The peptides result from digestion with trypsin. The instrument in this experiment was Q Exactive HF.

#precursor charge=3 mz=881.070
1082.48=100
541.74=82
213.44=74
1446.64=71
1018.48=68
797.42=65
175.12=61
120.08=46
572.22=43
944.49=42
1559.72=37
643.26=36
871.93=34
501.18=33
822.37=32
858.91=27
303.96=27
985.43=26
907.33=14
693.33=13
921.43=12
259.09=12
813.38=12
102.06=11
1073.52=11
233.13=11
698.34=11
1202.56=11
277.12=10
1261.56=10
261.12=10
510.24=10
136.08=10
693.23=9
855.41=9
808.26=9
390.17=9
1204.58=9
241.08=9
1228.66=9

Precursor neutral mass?
The expression (m/z − 1.00728) × 3 evaluates to 2640.188 Da.

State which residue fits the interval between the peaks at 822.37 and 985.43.
The difference is 163.06, which corresponds to tyrosine (Y), residue mass 163.06.

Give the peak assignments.
175.12  y1 +R
693.33  y5
822.37  y6 +E
985.43  y7 +Y
1082.48  y8 +P
541.74  y8²⁺
698.34  b6
797.42  b7 +V
944.49  b8 +F
1073.52  b9 +E
1202.56  b10 +E
1446.64  b12 +ED
1559.72  b13 +L
921.43  y7-CH4SO
1018.48  y8-CH4SO
233.13  int. PY-CO
241.08  int. EE-H2O
259.09  int. EE
261.12  int. PY
277.12  int. FE
390.17  int. PYE
102.06  E immonium
120.08  F immonium
136.08  Y immonium

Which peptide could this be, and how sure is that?
#1 SERPDLVFEEEDLPYEEEIM(+15.99)R - 0.99